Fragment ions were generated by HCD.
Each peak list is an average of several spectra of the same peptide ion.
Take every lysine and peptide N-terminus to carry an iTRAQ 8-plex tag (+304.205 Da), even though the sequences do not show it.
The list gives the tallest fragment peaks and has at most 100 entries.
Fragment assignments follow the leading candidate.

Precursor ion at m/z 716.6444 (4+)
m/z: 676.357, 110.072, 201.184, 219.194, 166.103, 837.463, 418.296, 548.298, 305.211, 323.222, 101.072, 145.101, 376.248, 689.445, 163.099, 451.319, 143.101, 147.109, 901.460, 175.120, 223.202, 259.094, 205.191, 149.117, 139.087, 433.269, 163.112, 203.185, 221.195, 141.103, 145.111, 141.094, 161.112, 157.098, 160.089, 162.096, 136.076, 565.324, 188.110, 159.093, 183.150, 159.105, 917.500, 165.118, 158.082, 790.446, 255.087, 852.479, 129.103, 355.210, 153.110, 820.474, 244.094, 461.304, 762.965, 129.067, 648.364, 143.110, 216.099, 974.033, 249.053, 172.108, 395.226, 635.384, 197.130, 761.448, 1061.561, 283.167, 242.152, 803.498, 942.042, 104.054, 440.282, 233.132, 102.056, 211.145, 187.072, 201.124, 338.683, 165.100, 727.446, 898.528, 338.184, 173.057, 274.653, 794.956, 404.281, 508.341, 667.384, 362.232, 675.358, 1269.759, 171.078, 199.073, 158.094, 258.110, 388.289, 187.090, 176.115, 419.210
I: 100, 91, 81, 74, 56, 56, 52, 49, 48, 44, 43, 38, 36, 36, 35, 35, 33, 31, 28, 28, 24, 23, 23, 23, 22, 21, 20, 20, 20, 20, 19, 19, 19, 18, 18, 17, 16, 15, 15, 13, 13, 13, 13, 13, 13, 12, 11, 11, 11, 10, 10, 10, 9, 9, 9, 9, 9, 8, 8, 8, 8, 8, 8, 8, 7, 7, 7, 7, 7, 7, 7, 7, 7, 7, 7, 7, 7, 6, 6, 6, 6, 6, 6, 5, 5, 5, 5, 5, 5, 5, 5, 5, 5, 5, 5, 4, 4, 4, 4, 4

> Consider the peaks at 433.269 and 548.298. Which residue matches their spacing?
The gap amounts to 115.029; the matching residue is aspartate (D) at residue mass 115.027.

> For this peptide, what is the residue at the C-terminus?
Arginine, i.e. R.

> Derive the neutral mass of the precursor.
Applying (m/z − 1.00728) × 4 yields 2862.548 Da.

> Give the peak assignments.
175.12 = y1 +R, 419.21 = y3 +PM(+15.99), 901.46 = y8, 667.38 = y9^2+ +K, 794.96 = y12^2+ +AAI, 852.48 = y13^2+ +D, 974.03 = y16^2+ +SGV, 376.25 = b1 +A, 433.27 = b2 +G, 548.30 = b3 +D, 676.36 = b4 +Q, 917.50 = b6 +IQ, 1061.56 = b8 +SG, 158.09 = y1-NH3, 355.21 = y3-CH4SO, 837.46 = y8-CH4SO, 1269.76 = y9-CH4SO, 635.38 = y9-CH4SO^2+, 762.97 = y12-CH4SO^2+, 820.47 = y13-CH4SO^2+, 942.04 = y16-CH4SO^2+, 648.36 = a4, 101.07 = immonium Q, 104.05 = immonium M, 305.21 = intact tag

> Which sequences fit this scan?
AGDQIQSGVDAAIKPGNTLPM(+15.99)R - 0.99

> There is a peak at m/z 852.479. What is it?
The ion y13^2+ gives the peak at m/z 852.479; it corresponds to the last 13 residues (DAAIKPGNTLPMR), charge 2+.

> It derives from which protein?
Large ribosomal subunit protein uL2 (rplB, P60422), residues 112 to 133.

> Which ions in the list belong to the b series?
b1, b2, b3, b4, b6 and b8.

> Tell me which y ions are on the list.
y1, y3, y8, y9, y12, y13 and y16.